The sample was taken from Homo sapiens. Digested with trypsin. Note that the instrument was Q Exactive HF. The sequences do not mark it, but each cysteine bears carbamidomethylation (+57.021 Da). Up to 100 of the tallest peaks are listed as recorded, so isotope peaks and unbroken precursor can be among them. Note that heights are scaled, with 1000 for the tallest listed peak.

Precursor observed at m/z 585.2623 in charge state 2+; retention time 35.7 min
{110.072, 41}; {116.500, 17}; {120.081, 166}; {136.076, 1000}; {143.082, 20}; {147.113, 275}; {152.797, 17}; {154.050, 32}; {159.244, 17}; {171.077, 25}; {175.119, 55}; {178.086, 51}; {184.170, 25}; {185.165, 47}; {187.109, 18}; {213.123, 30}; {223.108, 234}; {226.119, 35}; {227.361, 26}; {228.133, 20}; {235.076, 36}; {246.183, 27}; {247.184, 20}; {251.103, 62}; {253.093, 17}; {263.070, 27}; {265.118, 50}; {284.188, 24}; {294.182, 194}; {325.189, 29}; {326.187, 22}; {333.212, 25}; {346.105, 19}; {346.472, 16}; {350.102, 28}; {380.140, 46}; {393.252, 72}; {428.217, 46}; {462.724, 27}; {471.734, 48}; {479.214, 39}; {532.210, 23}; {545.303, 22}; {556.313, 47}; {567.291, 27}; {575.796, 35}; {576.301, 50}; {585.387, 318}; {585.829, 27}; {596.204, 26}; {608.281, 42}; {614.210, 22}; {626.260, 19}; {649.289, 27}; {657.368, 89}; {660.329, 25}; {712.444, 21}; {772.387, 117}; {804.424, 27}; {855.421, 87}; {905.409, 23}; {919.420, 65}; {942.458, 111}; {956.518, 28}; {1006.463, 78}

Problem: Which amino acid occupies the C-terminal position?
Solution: K, lysine.

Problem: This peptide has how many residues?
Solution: A total of 9 residues.

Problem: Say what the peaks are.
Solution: 120.08 is imm(F), 136.08 is imm(Y), 147.11 is y1, 223.11 is a2, 235.08 is internal SM[+15.9949], 251.10 is b2, 263.07 is internal M[+15.9949]D, 265.12 is internal TY, 294.18 is y2, 350.10 is internal SM[+15.9949]D, 393.25 is y3, 479.21 is internal DTYV, 556.31 is y4, 596.20 is b5-H2O, 614.21 is b5, 657.37 is y5, 772.39 is y6, 855.42 is y7-CH4SO, 919.42 is y7, 942.46 is y8-CH4SO, 1006.46 is y8

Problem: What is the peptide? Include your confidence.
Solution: YSM[+15.9949]DTYVFK (prob. 99%)

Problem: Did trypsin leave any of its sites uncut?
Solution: No, none.